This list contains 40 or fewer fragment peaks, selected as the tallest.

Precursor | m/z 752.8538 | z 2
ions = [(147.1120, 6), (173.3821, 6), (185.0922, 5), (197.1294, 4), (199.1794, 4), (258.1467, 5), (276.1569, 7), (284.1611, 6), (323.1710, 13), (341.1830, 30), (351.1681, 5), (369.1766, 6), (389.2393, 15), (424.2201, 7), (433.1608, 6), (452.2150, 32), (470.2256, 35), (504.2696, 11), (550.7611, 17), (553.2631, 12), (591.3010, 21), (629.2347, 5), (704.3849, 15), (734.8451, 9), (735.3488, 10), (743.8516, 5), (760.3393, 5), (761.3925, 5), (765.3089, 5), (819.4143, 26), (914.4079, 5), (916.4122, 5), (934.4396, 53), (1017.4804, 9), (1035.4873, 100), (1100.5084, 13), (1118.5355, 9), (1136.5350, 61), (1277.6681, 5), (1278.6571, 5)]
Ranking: {"[-17.0265]-QGSLTTDDLSDLEK": "99%"}
PTMs: cyclisation to pyroglutamate on the N-terminus
Calculated monoisotopic mass: 1503.6940 Da
Matched intensity: 79%
Cleavages seen: 10 of 13
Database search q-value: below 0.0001
Protein: Ribosome-recycling factor (frr, A0A0D8FWE9)
Species: Ferrimicrobium acidiphilum
Residues whose order the peaks leave open: Q1-L4
Fragment annotation: y1 147.1120, y2 276.1569, y3 389.2393, y4 504.2696, y5 591.3010, y6 704.3849, y7 819.4143, y8 934.4396, y9 1035.4873, y10 1136.5350, b4 369.1766, b5 470.2256, b9 914.4079, y2-H2O 258.1467, y9-H2O 1017.4804, y10-H2O 1118.5355, b4-H2O 351.1681, b5-H2O 452.2150, b6-H2O 553.2631, a4 341.1830, parent-H2O^2+ 743.8516, int. TTDD 433.1608

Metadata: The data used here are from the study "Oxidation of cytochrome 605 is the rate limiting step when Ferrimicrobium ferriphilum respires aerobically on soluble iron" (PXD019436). The origin of the sample is Ferrimicrobium acidiphilum DSM 19497. Sample details: strain: DSM 19497; material: cells. The peptides result from digestion with trypsin. Precursors were fragmented using HCD; instrument: Orbitrap Fusion.